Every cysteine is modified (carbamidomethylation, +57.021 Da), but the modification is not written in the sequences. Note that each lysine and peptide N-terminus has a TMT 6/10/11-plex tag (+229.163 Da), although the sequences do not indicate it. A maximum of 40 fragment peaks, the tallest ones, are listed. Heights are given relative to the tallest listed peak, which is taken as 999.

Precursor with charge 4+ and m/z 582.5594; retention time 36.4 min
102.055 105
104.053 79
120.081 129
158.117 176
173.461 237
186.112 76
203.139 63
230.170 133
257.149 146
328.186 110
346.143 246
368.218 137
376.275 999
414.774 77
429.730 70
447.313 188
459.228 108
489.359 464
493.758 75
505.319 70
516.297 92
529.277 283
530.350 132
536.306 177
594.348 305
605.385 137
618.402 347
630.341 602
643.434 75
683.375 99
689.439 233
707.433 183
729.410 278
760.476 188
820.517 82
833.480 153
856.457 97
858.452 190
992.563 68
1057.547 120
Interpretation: NATNVEQAFMTMAAEIK
Estimated probability: 0.99
Formula: C95[13C]8H169N23[15N]2O31S2 | Precursor mass error: +0.8 ppm | Share of listed intensity explained: 53% | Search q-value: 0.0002 | Neutral mass: 2326.208 Da | Order not fixed by the main ion series: N1-T3, Q7-A8, F9-M10, T11-M12
Explained peaks: y1+ 376.275; y2+ 489.359; y3+ 618.402; y4+ 689.439; y5+ 760.476; y7+ 992.563; b3+ 516.297; b4+ 630.341; b5+ 729.410; b6+ 858.452; b8+ 1057.547; immonium E 102.055; immonium M 104.053; immonium F 120.081; intact tag 230.170

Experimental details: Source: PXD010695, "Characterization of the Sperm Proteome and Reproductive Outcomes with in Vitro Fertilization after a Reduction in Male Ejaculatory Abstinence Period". Source organism: Homo sapiens. Sample details: material: sperm from semen; clinical group: normal. The protein sample was treated with trypsin for digestion. Fragmentation: HCD; instrument: Orbitrap Fusion.